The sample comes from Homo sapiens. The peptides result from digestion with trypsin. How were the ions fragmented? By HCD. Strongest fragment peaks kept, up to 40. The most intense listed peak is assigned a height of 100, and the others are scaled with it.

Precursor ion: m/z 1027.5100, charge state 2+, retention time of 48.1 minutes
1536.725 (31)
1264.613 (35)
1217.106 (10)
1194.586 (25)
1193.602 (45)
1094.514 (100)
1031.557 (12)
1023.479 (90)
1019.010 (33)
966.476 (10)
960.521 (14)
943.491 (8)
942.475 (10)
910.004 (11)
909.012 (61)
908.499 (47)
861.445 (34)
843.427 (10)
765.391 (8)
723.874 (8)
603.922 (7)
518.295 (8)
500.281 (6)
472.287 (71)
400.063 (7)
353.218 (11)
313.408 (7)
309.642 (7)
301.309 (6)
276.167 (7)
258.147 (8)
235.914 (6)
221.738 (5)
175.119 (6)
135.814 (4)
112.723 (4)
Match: VASLFSGQAVAGSDYEPVTR
Confidence: 99%
Other possibilities: none
Modifications: none; Calculated monoisotopic mass: 2053.0116 Da; Matched intensity: 70%; Bonds covered: 10 of 19; Protein match: Adhesion G-protein coupled receptor V1 (ADGRV1, Q8WXG9); Position in protein: 2489-2508; Taxon: Homo sapiens; Neutral mass: 2053.005 Da
Marked peaks:
1536.725 (31) <y15>
1264.613 (35) <y12>
1217.106 (10) <n/a>
1194.586 (25) <n/a>
1193.602 (45) <y11>
1094.514 (100) <y10>
1031.557 (12) <b11>
1023.479 (90) <y9>
1019.010 (33) <parent-NH3++>
966.476 (10) <n/a>
960.521 (14) <b10>
943.491 (8) <b10-NH3>
942.475 (10) <y18++>
910.004 (11) <n/a>
909.012 (61) <n/a>
908.499 (47) <n/a>
861.445 (34) <b9>
843.427 (10) <b9-H2O>
765.391 (8) <n/a>
723.874 (8) <n/a>
603.922 (7) <n/a>
518.295 (8) <b5>
500.281 (6) <b5-H2O>
472.287 (71) <y4>
400.063 (7) <n/a>
353.218 (11) <b4-H2O>
313.408 (7) <n/a>
309.642 (7) <n/a>
301.309 (6) <n/a>
276.167 (7) <y2>
258.147 (8) <b3>
235.914 (6) <n/a>
221.738 (5) <n/a>
175.119 (6) <y1>
135.814 (4) <n/a>
112.723 (4) <n/a>